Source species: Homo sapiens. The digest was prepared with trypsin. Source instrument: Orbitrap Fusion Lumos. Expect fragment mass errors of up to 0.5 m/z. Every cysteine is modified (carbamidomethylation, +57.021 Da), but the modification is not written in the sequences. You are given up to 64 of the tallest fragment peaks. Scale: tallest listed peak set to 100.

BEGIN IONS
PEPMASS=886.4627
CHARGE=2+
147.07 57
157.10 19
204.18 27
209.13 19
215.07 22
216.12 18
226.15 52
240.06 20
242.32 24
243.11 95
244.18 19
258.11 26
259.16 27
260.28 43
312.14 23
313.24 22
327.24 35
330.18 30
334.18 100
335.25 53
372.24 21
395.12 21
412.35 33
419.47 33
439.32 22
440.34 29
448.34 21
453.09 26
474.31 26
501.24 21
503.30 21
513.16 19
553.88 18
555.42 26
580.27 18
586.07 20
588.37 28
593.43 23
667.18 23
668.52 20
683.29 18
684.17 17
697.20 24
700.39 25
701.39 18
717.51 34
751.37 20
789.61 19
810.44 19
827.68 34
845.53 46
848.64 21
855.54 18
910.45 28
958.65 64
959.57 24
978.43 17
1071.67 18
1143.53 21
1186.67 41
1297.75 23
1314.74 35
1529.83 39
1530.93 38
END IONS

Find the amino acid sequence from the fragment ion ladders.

Precursor m/z 886.4627, charge 2+, neutral mass 1770.911 Da.

Beginning at water plus a proton (19.018), read the y ions from the C-terminus:
y1 147.07: +128.05 = K/Q
y2 260.28: +113.21 = L/I
y4 474.31: +214.03 = possibly D + V, or L/I + T (order not shown)
y5 588.37: +114.06 = N
y6 717.51: +129.14 = E
y7 845.53: +128.02 = K/Q
y8 958.65: +113.12 = L/I
y9 1071.67: +113.02 = L/I
y10 1186.67: +115.00 = D
y11 1314.74: +128.07 = K/Q
y13 1529.83: +215.09 = possibly K/Q + S, or N + T (order not shown)
Interval from the last y ion to the full peptide (MH+): 242.09 = possibly E + L/I, or K/Q + N (order not shown)

Start at 1.007 (a proton) and follow the b series from the N-terminus:
b2 243.11: +242.10 = possibly E + L/I, or K/Q + N (order not shown)
b3 330.18: +87.07 = S

Given the precursor mass, the b ion at 330.18 and the y ion at 1314.74 break bonds that are 128.01 apart: K/Q

Together the steps give {242.10}S(K/Q)(K/Q)DLL(K/Q)EN{214.03}L(K/Q), with each open stretch written as its mass. L stands for leucine or isoleucine, which have the same mass.

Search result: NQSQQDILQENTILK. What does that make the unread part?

Gap 242.10 -> NQ (242.102)
Gap 214.03 -> TI (214.132)
The whole peptide comes to 1770.911 Da, against 1770.911 measured.

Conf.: high, 99%
Identified fragments:
- y1+ +K, 147.07
- y2+ +L, 260.28
- y4+ +TI, 474.31
- y5+ +N, 588.37
- y6+ +E, 717.51
- y7+ +Q, 845.53
- y8+ +L, 958.65
- y9+ +I, 1071.67
- y10+ +D, 1186.67
- y11+ +Q, 1314.74
- y13+ +SQ, 1529.83
- b2+ +NQ, 243.11
- b3+ +S, 330.18
- y6-NH3+, 700.39
- y11-NH3+, 1297.75
- b2-NH3+, 226.15
- b3-H2O+, 312.14
- b4-H2O+, 440.34
- b6-H2O+, 683.29
- b8-NH3+, 910.45
- a2+, 215.07
- y8+ M+1, 959.57
- y13+ M+1, 1530.93